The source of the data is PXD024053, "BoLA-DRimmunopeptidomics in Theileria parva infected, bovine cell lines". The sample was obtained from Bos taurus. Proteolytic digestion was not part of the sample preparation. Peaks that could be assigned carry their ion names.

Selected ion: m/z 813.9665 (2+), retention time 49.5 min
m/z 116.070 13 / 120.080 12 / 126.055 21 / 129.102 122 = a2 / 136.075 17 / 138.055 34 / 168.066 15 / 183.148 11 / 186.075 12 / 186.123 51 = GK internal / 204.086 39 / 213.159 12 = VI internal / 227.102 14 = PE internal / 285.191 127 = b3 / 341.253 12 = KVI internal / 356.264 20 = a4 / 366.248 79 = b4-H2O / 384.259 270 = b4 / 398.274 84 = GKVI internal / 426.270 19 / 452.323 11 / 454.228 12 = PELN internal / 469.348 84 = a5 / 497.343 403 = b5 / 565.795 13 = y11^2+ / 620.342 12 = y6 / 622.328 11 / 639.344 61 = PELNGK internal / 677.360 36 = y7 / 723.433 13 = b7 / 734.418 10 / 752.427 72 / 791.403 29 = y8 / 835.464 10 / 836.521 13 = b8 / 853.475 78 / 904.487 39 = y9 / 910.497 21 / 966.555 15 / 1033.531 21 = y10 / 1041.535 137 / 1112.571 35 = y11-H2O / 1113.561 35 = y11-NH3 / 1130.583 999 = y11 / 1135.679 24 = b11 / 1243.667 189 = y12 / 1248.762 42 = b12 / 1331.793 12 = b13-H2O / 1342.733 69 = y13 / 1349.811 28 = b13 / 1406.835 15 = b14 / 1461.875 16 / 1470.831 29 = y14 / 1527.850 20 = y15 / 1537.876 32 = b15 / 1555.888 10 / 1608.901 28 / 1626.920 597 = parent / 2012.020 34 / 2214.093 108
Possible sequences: {"VGKVIPELNGKLTGMA": 0.99}
Modifications: none | Monoisotopic mass: 1625.9175 Da | Precursor error: +0.6 ppm | Share of listed intensity explained: 83% | From protein: Glyceraldehyde-3-phosphate dehydrogenase (GAPDH, P10096) | Protein positions: 215-230 | Species: Bos taurus